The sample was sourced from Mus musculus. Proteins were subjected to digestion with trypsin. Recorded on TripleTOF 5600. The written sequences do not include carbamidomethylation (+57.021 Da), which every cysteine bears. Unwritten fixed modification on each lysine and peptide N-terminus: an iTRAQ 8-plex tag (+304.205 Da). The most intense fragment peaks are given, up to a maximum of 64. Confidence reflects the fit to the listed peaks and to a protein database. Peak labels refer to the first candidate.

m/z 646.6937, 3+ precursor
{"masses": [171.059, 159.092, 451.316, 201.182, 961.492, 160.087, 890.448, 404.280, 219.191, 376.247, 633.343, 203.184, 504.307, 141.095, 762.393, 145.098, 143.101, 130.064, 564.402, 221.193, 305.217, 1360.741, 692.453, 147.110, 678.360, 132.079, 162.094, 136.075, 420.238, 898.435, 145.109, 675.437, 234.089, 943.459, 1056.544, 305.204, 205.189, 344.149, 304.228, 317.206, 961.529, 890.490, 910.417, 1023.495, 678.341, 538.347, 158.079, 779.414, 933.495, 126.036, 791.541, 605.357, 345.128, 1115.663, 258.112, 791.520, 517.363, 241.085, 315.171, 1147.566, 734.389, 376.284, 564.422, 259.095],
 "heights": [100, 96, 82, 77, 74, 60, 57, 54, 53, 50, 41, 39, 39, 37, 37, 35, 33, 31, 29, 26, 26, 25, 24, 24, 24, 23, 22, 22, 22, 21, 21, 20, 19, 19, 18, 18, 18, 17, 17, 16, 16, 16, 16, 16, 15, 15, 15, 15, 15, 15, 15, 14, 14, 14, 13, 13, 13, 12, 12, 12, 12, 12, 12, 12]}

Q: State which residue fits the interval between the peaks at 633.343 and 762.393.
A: They sit 129.050 apart, and that matches glutamate (E) (residue mass 129.043).

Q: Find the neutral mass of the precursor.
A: 1937.059 Da, which is the difference m/z − 1.00728 multiplied by 3.

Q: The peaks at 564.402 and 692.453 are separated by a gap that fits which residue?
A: Observed 128.051, residue mass 128.059, matched to glutamine (Q).

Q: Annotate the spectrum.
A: 451.316 y1 +K, 564.402 y2 +L, 692.453 y3 +Q, 791.520 y4 +V, 376.247 b1 +A, 504.307 b2 +Q, 633.343 b3 +E, 762.393 b4 +E, 890.448 b5 +Q, 961.492 b6 +A, 1147.566 b7 +W, 675.437 y3-NH3, 605.357 a3, 933.495 a6, 159.092 imm(W)

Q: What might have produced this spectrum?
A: {"AQEEQAWVQLK": "99%"}

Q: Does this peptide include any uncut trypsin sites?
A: Zero.

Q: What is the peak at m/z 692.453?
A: At m/z 692.453: y3, corresponding to the last 3 residues (QLK), charge 1+.